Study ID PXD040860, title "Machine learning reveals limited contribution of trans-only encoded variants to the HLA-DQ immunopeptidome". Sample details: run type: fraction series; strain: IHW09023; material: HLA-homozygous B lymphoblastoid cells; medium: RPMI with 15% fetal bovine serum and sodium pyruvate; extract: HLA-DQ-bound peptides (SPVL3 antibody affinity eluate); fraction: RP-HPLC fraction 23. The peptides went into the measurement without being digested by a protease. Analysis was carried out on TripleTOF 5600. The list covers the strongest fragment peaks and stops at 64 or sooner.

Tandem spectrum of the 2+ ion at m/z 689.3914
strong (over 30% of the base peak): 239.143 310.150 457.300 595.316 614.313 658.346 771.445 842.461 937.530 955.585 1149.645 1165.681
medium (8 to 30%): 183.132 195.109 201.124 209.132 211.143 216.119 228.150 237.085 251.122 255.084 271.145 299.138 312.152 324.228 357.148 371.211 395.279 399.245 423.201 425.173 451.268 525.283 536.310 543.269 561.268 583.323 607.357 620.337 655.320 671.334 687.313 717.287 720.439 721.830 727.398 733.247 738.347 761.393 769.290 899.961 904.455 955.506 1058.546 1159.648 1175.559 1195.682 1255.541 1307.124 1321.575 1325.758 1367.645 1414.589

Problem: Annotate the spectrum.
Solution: 658.346 y6, 771.445 y7, 842.461 y8, 955.585 y9, 1165.681 y11, 583.323 y11²⁺, 310.150 b3, 536.310 b5, 607.357 b6, 720.439 b7, 1149.645 b11, 211.143 y2-H2O, 525.283 y5-H2O, 937.530 y9-H2O, 324.228 PLI internal

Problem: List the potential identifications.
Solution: DPPLIALDKDAPL
ID confidence: 0.99

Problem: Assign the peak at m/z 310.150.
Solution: Peak at m/z 310.150, assigned b3: the first 3 residues (DPP), charge 1+.

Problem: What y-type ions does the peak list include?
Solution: y6, y7, y8, y9 and y11.

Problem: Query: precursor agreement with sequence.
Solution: Theory gives m/z 689.3848; the error is then +9.5 ppm.